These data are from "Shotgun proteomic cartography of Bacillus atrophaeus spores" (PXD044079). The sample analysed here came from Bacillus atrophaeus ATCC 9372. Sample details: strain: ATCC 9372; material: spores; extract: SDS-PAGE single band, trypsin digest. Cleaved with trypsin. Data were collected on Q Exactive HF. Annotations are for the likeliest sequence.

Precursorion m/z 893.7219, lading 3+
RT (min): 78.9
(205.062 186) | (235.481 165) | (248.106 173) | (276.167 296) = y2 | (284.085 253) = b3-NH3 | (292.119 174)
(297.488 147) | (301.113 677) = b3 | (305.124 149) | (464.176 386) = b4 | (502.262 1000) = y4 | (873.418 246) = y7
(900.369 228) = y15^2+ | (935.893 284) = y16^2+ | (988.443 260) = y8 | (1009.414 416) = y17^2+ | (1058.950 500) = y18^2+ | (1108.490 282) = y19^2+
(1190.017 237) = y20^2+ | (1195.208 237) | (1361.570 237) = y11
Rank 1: NGEYVVFAVDSHEEDDAYHPETR
Est. probability: 0.99
Close rivals: none
Mods: none; Elemental formula: C116H163N31O43; Monoisotopic mass: 2678.1521 Da; Explained intensity: 81%; Bonds covered: 11 of 22; Organism: Bacillus atrophaeus; Observed mass: 2678.144 Da; Order taken from the database: N1-E3, V9-H12, E13-D15, A17-H19, P20-E21, T22-R23